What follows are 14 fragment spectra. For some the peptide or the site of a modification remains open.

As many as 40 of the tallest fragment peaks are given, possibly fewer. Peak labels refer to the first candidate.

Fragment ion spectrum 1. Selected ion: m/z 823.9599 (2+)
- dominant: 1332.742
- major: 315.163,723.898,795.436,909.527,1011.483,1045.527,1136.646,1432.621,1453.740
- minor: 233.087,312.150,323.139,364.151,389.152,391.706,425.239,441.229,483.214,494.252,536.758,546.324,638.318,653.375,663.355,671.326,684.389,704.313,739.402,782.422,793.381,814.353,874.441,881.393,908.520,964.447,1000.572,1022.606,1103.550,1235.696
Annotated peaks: {"y6": 795.436, "y7 +L": 908.520, "y9 +DI": 1136.646, "y10 +V": 1235.696, "y11 +P": 1332.742, "y12 2+ +N": 723.898, "b3 +VTN": 315.163, "b7": 739.402, "b5-NH3": 494.252, "internal PVDI": 425.239}
ID: VTNPVDILTYVVWK [highly likely]
PTMs: none; Formula: C79H123N17O21; Error: -1.6 ppm; Matched intensity: 37%; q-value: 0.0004; Peptide ends: one end was not made by the enzyme; Residues the ladder does not order: V1-T2, D6-I7, T9-K14

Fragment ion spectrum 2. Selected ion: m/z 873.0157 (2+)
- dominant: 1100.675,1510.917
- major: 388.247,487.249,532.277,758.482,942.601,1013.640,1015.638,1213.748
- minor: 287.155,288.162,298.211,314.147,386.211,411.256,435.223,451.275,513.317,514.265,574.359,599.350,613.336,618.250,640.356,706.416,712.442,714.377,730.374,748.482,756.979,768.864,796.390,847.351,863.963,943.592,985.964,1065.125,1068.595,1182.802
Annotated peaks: {"y6": 574.359, "y8 +AL": 758.482, "y10 +AL": 942.601, "y11 +A": 1013.640, "y12 +S": 1100.675, "y13 +I": 1213.748, "y16 +PLS": 1510.917, "b5": 532.277, "b3-H2O": 314.147, "b5-H2O": 514.265, "b7-H2O": 714.377}
ID: FSPLSISAALALVSLGAK [more likely than not]; FSPLSISAALAIVSLGAK [less likely]

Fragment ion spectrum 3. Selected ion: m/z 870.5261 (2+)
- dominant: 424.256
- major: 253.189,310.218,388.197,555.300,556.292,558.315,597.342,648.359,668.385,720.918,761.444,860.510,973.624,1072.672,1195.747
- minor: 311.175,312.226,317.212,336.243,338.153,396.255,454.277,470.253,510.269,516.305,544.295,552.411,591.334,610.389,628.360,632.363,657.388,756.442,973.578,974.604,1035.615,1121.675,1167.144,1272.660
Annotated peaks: {"y4": 454.277, "y5 +H": 591.334, "y6 +G": 648.359, "y7 +L": 761.444, "y8 +V": 860.510, "y9 +I": 973.578, "y10 +V": 1072.672, "b2 +(+26.02)-LL": 253.189, "b3 +G": 310.218, "b4 +N": 424.256, "b5 +M": 555.300, "b6 +I": 668.385, "internal VIV": 312.226}
ID: (+26.02)-LLGNMIVIVLGHHLGK [highly likely]
PTMs: an acetaldehyde adduct on the N-terminus; Error: +5.5 ppm; Matched intensity: 47%; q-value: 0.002; Residues the ladder does not order: L1-L2, H13-K16

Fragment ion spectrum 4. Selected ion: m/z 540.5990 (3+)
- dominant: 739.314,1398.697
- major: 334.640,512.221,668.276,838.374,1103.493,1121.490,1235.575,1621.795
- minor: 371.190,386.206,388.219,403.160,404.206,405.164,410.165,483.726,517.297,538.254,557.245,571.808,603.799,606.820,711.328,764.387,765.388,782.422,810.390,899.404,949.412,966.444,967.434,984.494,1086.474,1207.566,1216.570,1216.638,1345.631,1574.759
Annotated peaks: {"y3 +EQK": 404.206, "y4 +L": 517.297, "y6 +QH": 782.422, "b3 +QE(-18.01)Y": 403.160, "b5 +HQ": 668.276, "b5 2+": 334.640, "b6 +A": 739.314, "b7 +V": 838.374, "b8 +Q": 966.444, "b8 2+": 483.726, "b9 +H": 1103.493, "b10 +L": 1216.570, "b11 +E": 1345.631, "y3-H2O": 386.206, "y6-NH3": 765.388, "b8-NH3": 949.412, "b9-NH3": 1086.474, "a7": 810.390, "internal LEQ": 371.190}
ID: QE(-18.01)YHQAVQHLEQK [more likely than not]

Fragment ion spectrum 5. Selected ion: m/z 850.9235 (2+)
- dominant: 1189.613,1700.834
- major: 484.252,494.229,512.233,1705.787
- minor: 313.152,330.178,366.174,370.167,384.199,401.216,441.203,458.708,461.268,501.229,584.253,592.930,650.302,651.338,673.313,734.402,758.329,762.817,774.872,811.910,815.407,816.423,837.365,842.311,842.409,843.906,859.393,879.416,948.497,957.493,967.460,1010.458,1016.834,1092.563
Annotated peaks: {"y4": 461.268, "y7 +SSV": 734.402, "y11": 1092.563, "y12 +P": 1189.613, "y16 2+": 815.407, "b10": 967.460, "b4-H2O": 366.174, "b5-H2O": 494.229, "precursor-NH3 2+": 842.409, "internal PQS": 313.152}
ID: APQSQPAATDSSVSVQK [highly likely]
PTMs: none; Formula: C70H117N21O28; Error: -3.1 ppm; Matched intensity: 33%; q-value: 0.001; Peptide ends: one end was not made by the enzyme; Residues the ladder does not order: P2-Q5, A7-D10, S11-V13, S14-K17

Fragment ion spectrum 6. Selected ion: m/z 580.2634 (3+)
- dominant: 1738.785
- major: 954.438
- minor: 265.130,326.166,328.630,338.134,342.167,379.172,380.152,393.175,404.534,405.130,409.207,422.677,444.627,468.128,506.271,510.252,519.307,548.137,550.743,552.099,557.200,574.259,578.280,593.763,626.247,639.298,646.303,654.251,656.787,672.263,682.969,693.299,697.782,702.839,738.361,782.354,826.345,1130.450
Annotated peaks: {"y3 +FDK": 409.207, "y4 +T": 510.252, "y5 +E": 639.298, "y6 +V": 738.361, "y8 +SE": 954.438, "b6": 672.263, "b7 2+ +L": 393.175, "b10 2+ +SEV": 550.743, "b6-H2O": 654.251, "b12-H2O 2+": 656.787, "precursor-H2O 3+": 574.259}
ID: M(+15.99)S(-18.01)DKPDLSEVETFDK [less likely]; M(+15.99)SD(-18.01)KPDLSEVETFDK [less likely]; M(+15.99)SDKPD(-18.01)LSEVETFDK [less likely]

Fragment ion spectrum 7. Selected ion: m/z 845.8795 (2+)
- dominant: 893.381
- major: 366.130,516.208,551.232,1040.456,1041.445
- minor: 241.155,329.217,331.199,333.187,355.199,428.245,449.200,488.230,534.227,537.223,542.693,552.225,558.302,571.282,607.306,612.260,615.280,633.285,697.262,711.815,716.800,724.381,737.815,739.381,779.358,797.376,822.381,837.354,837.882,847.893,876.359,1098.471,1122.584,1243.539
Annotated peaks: {"y5": 551.232, "y9": 893.381, "y10 +F": 1040.456, "b3 +YDS": 366.130, "b5 +VS": 552.225, "b10": 1041.445, "y9-NH3": 876.359, "b5-H2O": 534.227, "b6-H2O": 633.285, "precursor-NH3 2+": 837.354, "internal SVFN(+0.98)": 449.200}
ID: YDSVSVFN(+0.98)GAVSDDSK [more likely than not]

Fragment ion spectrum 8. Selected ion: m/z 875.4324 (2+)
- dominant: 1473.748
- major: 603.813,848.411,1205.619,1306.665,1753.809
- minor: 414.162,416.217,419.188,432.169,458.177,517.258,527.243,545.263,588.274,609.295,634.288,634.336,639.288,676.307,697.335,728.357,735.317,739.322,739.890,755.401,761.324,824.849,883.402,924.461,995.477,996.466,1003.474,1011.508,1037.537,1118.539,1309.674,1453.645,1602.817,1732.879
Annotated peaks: {"y3 +EDR": 419.188, "y5 +SQ": 634.288, "y6 +T": 735.317, "y7 +L": 848.411, "y8 +F": 995.477, "y10 +PL": 1205.619, "y11 +T": 1306.665, "b6": 545.263, "b8 +PL": 755.401, "b6-H2O": 527.243}
ID: SDAGITPLFLTSQEDR [highly likely]
PTMs: none; Formula: C75H120N20O28; Error: -4.5 ppm; Matched intensity: 29%; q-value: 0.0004; Peptide ends: one end was not made by the enzyme; Residues the ladder does not order: S1-I5, P7-L8, S12-Q13, E14-R16

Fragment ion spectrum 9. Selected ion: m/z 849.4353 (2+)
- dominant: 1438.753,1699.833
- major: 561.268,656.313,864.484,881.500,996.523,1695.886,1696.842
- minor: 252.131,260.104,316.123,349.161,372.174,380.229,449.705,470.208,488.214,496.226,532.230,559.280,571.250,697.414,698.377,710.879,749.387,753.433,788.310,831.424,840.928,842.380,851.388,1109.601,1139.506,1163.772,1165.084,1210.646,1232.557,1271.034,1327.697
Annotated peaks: {"y7": 753.433, "y8 +Q": 881.500, "y9 +N(+0.98)": 996.523, "y10 +I": 1109.601, "y11 +T": 1210.646, "y13 +LD": 1438.753, "b2 +C(+57.02)V": 260.104, "b4 +LD": 488.214, "b10": 1139.506, "y13-H2O 2+": 710.879, "b4-H2O": 470.208, "b5-H2O": 571.250, "precursor-NH3 2+": 840.928}
ID: C(+57.02)VLDTIN(+0.98)QGHATVIR [almost certain]
PTMs: carbamidomethylation on C1 and deamidation on N7; Formula: C71H120N22O24S; Error: -0.4 ppm; Matched intensity: 36%; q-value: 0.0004; Residues the ladder does not order: C1-V2, L3-D4, G9-H10, A11-R15

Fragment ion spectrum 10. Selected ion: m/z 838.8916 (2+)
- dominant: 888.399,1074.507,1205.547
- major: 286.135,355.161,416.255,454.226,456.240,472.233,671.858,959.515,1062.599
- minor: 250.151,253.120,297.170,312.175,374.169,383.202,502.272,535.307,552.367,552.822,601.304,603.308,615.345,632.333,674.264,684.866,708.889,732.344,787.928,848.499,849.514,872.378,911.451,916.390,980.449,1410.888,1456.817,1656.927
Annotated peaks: {"y2 +HR": 312.175, "y5 +SC(+57.02)D": 674.264, "y7 +TL": 888.399, "y9 +SV": 1074.507, "y10 +M": 1205.547, "b3 +DVA": 286.135, "b5 +SV": 472.233, "b4-H2O": 355.161, "b5-H2O": 454.226}
ID: DVASVMSVTLSC(+57.02)DHR [highly likely]
PTMs: carbamidomethylation on C12; Formula: C67H113N21O25S2; Error: +1.7 ppm; Matched intensity: 38%; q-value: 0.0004; Peptide ends: one end was not made by the enzyme; Residues the ladder does not order: D1-A3, S4-V5, S7-V8, T9-L10, S11-D13, H14-R15

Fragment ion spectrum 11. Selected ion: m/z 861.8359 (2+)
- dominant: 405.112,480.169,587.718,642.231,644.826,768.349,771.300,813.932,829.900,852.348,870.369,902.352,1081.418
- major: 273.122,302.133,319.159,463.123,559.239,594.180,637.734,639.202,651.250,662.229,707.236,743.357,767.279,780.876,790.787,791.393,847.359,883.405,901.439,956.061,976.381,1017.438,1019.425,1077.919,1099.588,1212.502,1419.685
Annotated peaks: {"y3 +N(+0.98)GK": 319.159, "y6 +EYC(+57.02)": 771.300, "y7 +V": 870.369, "y8 +F": 1017.438, "b3 +SVD": 302.133, "b9": 1081.418}
ID: SVDEC(+57.02)DFVEYC(+57.02)N(+0.98)GK [about even]

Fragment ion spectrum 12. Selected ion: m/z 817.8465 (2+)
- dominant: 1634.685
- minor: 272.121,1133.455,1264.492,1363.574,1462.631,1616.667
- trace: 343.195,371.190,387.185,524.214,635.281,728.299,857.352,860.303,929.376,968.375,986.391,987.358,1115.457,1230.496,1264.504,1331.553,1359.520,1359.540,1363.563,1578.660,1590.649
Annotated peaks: {"y5": 635.281, "y7 +E(+21.98)A": 857.352, "y8 +E": 986.391, "y9 +F": 1133.455, "y10 +M": 1264.504, "y11 +V": 1363.574, "y12 +V": 1462.631, "b3 +GDV": 272.121, "b4 +V": 371.190, "b8": 929.376, "b11 +ATE": 1230.496, "b12 +E": 1359.540, "y3-H2O": 387.185, "y8-H2O": 968.375, "y9-H2O": 1115.457, "a4": 343.195, "precursor": 1634.685}
ID: GDVVMFEEATEEEK and a sodium ion in place of a proton (+21.982 Da), position not fixed by the fragments [highly likely]

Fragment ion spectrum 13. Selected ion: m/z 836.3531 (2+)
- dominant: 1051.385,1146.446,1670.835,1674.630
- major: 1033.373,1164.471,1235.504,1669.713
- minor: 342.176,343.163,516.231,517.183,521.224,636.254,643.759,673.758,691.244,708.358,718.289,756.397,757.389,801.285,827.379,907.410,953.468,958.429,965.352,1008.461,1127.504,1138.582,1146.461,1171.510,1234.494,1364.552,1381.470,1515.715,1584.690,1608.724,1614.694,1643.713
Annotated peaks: {"y7": 708.358, "b7": 801.285, "b9 +YS": 1051.385, "b10 +I": 1164.471, "b11 +A": 1235.504, "b12 +E": 1364.552, "b13 2+ +A": 718.289, "b9-H2O": 1033.373, "b9-H2O 2+": 517.183, "b10-H2O": 1146.446, "b11-CH4SO": 1171.510, "internal AEAA": 343.163}
ID: HM(+15.99)NADTDYSIAEAAF [almost certain]
PTMs: oxidation on M2; Formula: C71H102N18O27S; Error: +2.0 ppm; Matched intensity: 44%; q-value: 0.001; Peptide ends: one end was not made by the enzyme; Residues the ladder does not order: H1-D7, A14-F15

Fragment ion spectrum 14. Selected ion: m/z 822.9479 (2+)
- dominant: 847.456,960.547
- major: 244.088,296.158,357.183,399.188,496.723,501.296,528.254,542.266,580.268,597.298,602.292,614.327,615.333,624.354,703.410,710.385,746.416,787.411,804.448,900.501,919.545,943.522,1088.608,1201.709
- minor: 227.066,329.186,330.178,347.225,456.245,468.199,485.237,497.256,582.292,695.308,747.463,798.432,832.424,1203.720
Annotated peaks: {"y3 +ISK": 347.225, "y6 +NNK(+43.01)": 746.416, "y7 +T": 847.456, "y8 +L": 960.547, "y9 +Q": 1088.608, "y10 +L": 1201.709, "b3 +SLQ": 329.186, "b7": 798.432, "y4-NH3": 501.296, "y8-NH3": 943.522, "internal QDLQ": 485.237}
ID: SLQDLQLTNNK(+43.01)ISK [more likely than not]; SLQDLQLTNNKISK(+43.01) [less likely]

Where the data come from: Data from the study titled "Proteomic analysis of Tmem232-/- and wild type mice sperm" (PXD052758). The sample analysed here came from Mus musculus. The proteins underwent trypsin digestion. MS/MS acquired on timsTOF Pro. These are deconvoluted peaks, so an ion of higher charge, the precursor included, can appear at its 1+ m/z.